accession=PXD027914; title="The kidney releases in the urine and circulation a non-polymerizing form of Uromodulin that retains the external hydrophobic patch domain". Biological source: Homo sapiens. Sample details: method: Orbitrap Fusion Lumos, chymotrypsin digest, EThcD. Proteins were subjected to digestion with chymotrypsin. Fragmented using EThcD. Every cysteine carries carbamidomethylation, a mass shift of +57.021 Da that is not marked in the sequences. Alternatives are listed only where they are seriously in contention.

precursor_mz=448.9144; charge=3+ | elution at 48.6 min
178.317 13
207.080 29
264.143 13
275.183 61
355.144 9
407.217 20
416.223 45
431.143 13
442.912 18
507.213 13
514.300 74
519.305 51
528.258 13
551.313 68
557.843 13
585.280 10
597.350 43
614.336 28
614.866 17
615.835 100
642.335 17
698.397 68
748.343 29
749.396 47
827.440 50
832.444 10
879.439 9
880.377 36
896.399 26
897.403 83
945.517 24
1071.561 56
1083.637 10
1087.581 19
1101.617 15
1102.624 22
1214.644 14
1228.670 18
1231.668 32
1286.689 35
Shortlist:
1) TRFPETVPREL (prob. 0.99)
Modified residues: none
Elemental formula: C60H97N17O18
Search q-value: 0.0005
Protein: Ephrin type-B receptor 4 (EPHB4, P54760)
Measured neutral mass: 1343.721 Da
Explained peaks: 615.835 = c(10)²⁺, 514.300 = y(4), 698.397 = z(6), 551.313 = c(9)²⁺, 275.183 = c(2), 1071.561 = z(9), 519.305 = c(4), 827.440 = z(7), 749.396 = c(6), 416.223 = b(7)²⁺, 597.350 = z(5), 614.336 = z(10)²⁺, 945.517 = c(8), 407.217 = b(7)-H2O²⁺, 1087.581 = y(9), 1228.670 = z(10)+H, 442.912 = prec-H2O³⁺, 1101.617 = c(9)